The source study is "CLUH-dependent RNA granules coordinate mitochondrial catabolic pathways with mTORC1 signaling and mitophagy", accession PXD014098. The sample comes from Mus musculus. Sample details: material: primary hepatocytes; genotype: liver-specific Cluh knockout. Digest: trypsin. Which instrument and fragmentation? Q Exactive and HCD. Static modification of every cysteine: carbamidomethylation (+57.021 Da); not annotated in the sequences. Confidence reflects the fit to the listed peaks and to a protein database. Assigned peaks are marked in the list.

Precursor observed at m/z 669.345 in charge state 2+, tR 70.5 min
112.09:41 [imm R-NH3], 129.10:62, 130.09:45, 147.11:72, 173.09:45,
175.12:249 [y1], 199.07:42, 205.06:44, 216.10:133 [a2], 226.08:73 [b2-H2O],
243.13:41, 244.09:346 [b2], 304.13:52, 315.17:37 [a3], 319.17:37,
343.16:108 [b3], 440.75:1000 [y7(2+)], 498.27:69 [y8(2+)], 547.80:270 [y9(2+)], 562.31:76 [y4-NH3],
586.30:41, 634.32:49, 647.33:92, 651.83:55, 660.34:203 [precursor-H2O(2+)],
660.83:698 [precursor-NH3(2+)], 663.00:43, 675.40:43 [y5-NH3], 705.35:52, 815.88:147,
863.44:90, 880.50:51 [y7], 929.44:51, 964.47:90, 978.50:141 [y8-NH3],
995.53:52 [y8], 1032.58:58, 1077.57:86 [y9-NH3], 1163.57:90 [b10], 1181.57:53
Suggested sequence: NEVDSTLTFRR
Confidence: 0.90
Lower-ranked matches: none in contention
PTMs: none | Explained intensity: 75% | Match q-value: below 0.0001 | From protein: Succinate dehydrogenase [ubiquinone] iron-sulfur subunit, mitochondrial (Sdhb, Q9CQA3) | Position in protein: 83-93 | Protein's organism: Mus musculus | Neutral mass: 1336.675 Da
Further peaks fit a co-eluting peptide: TASLTSAASIDGSR/2 at m/z 668.84, with b2 173.09, y3 319.17, y6 634.32, y7 705.35, y10 964.47